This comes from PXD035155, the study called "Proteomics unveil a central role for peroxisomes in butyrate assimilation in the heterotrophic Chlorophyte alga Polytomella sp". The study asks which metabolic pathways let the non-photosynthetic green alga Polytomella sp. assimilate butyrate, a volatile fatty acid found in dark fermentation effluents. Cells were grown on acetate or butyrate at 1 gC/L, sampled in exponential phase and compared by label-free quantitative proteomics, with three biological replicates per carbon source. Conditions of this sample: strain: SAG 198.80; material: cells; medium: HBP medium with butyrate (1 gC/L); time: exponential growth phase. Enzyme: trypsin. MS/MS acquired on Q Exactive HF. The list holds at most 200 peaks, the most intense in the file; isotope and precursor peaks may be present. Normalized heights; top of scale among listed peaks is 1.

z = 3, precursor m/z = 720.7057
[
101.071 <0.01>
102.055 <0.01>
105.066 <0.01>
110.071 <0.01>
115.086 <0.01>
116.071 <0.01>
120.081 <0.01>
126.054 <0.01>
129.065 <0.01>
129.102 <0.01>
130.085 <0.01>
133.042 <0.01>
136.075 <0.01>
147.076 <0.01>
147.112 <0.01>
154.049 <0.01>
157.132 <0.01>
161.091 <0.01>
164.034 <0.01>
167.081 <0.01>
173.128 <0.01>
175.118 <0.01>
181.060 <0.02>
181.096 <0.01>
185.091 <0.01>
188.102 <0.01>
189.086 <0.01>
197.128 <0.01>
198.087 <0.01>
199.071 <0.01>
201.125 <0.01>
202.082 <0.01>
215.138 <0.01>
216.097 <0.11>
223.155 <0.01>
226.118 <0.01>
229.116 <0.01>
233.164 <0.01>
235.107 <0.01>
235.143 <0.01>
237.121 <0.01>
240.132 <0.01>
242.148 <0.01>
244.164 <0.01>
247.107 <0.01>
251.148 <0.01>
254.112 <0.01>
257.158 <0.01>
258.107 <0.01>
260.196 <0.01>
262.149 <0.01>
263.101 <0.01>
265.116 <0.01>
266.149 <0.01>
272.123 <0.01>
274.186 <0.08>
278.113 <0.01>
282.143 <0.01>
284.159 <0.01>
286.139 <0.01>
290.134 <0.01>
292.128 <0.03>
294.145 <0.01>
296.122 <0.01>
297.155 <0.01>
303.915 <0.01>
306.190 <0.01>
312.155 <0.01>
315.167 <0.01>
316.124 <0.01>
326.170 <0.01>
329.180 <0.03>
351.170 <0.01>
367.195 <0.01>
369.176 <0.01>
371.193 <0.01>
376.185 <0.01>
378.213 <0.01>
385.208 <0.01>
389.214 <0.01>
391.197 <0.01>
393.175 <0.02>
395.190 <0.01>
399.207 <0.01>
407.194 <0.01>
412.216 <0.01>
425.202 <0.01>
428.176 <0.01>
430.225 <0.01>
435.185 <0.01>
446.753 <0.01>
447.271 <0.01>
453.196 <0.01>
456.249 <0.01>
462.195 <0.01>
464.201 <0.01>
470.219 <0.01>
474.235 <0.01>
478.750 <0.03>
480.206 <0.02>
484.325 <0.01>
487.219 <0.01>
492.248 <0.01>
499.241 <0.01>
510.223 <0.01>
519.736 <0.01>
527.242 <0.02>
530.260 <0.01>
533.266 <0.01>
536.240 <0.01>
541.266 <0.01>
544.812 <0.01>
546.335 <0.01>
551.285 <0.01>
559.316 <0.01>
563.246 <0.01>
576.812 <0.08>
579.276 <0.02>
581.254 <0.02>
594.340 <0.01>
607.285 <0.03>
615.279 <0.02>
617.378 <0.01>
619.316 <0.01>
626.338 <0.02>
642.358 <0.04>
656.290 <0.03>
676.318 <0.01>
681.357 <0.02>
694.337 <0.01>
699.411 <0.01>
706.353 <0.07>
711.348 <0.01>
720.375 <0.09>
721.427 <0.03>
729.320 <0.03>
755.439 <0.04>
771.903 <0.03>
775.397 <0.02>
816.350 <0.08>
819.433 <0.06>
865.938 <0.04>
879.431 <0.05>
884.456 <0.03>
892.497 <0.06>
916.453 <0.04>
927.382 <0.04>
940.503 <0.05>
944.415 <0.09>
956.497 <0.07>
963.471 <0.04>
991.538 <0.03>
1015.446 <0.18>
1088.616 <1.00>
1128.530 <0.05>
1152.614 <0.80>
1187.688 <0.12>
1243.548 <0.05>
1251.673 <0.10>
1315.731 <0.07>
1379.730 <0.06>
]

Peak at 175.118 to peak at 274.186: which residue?
The gap amounts to 99.068; the matching residue is valine (V) at residue mass 99.068.

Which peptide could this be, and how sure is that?
SQLTSTYQVPVHIVAM(ox)DVR - 99%

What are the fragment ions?
101.07: imm Q, 110.07: imm H, 136.08: imm Y, 161.09: internal TS-CO, 175.12: y1, 188.10: a2, 189.09: internal TS, 197.13: internal VP, 198.09: b2-H2O, 199.07: b2-NH3, 215.14: internal LT, 216.10: b2, 223.16: internal HI-CO, 237.12: internal TY-CO, 242.15: internal QL, 247.11: internal TY-H2O, 251.15: internal HI, 257.16: y2-NH3, 265.12: internal TY, 272.12: internal TST-H2O, 274.19: y2, 290.13: internal TST, 292.13: internal YQ, 312.16: b3-NH3, 329.18: b3, 389.21: y3, 391.20: internal YQV, 393.18: internal TYQ, 412.22: b4-H2O, 430.23: b4, 446.75: y8-CH4SO 2+, 447.27: internal PVHI, 453.20: internal TSTY, 478.75: y8 2+, 480.21: internal STYQ, 499.24: b5-H2O, 536.24: y4, 544.81: y10-CH4SO 2+, 546.34: internal PVHIV, 576.81: y10 2+, 607.29: y5, 617.38: internal PVHIVA, 626.34: y11 2+, 642.36: y6-CH4SO, 681.36: y12-H2O 2+, 706.35: y6, 755.44: y7-CH4SO, 771.90: y13 2+, 819.43: y7, 865.94: y15 2+, 892.50: y8-CH4SO, 956.50: y8, 1088.62: y10-CH4SO, 1152.61: y10, 1187.69: y11-CH4SO, 1251.67: y11, 1379.73: y12

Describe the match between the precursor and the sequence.
The m/z should be 720.7088 in theory, so the error is -4.3 ppm.

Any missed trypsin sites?
It has none.

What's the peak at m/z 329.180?
m/z 329.180 corresponds to b3, i.e. the first 3 residues (SQL), charge 1+.

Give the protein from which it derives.
Ketoreductase domain-containing protein (PPAR00522_LOCUS1396, A0A7S0UK52, Polytomella parva), residues 58 to 76.